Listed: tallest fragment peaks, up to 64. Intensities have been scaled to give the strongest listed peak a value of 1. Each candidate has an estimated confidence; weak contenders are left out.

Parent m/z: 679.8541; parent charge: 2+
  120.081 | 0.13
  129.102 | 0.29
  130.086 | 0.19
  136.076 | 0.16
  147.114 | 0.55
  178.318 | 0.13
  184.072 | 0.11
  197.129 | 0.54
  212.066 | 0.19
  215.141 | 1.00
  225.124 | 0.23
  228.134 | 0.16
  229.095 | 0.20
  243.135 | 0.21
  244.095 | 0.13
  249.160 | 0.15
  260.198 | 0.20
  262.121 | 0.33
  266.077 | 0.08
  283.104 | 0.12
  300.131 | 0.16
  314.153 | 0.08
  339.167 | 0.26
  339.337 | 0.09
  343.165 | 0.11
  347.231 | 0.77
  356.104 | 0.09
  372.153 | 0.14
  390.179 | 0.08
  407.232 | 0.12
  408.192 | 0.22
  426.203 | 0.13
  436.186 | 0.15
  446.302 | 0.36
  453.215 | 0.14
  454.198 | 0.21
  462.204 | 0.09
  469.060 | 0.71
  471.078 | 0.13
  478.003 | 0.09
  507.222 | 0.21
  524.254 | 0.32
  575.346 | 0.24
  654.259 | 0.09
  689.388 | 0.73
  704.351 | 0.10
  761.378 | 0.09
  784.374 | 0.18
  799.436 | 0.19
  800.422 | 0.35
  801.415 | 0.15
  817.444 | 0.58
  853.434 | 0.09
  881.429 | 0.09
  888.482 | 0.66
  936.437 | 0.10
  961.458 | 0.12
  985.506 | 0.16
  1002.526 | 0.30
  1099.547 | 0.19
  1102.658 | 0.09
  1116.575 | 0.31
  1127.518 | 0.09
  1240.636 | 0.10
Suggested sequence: ELNNAQNEVSLK
ID confidence: near certain, 99%
Competing matches: -
Theoretical neutral mass: 1357.6838 Da
Error: +7.3 ppm
Matched intensity: 65%
Residues the ladder does not order: E1-L2
Explained peaks:
129.102 y1-H2O
130.086 y1-NH3
147.114 y1
215.141 a2
225.124 b2-H2O
228.134 LN internal
229.095 NN internal
243.135 b2
244.095 NE internal
260.198 y2
300.131 NNA internal
339.167 b3-H2O
343.165 NEV internal
347.231 y3
372.153 QNE internal
446.302 y4
453.215 b4-H2O
454.198 b4-NH3
524.254 b5-H2O
575.346 y5
689.388 y6
784.374 b7
799.436 y7-H2O
800.422 y7-NH3
817.444 y7
888.482 y8
985.506 y9-NH3
1002.526 y9
1099.547 y10-NH3
1116.575 y10

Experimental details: Proteins were subjected to digestion with trypsin. Note that the data were acquired on Orbitrap Fusion Lumos with HCD fragmentation.